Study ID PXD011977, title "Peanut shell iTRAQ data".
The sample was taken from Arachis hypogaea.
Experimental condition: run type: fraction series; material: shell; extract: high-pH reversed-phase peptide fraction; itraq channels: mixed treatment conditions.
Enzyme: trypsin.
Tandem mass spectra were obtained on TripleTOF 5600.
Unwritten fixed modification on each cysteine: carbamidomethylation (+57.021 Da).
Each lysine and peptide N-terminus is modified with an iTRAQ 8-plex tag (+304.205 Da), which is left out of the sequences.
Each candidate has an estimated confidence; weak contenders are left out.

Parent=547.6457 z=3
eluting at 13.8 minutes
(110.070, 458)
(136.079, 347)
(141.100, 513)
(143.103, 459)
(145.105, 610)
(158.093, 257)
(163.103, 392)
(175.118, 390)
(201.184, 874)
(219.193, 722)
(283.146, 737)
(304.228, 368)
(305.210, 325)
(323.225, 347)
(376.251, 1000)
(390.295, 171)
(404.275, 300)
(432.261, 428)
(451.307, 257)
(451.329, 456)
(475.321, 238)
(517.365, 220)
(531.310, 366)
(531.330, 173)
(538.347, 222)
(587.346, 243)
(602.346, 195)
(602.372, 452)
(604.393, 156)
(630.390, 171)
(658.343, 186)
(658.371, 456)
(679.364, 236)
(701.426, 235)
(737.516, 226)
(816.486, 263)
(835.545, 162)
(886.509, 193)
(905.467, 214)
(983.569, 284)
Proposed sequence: APGGAPANVAVGISR, confident, 99%
Mods: only the fixed ones | Chemical formula: C64[13C]7H121N22[15N]O21 | Matched intensity: 30% | Backbone bonds with an ion: 9 of 14 | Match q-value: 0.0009 | Measured neutral mass: 1639.915 Da | Order not fixed by the main ion series: P2-G4, A7-N8, G12-S14
Interpreted peaks: 376.251 b1, 658.371 b5, 602.372 y6, 432.261 y4, 175.118 y1, 983.569 y10, 158.093 y1-NH3, 587.346 b4, 701.426 y7, 886.509 y9, 531.330 y5, 630.390 a5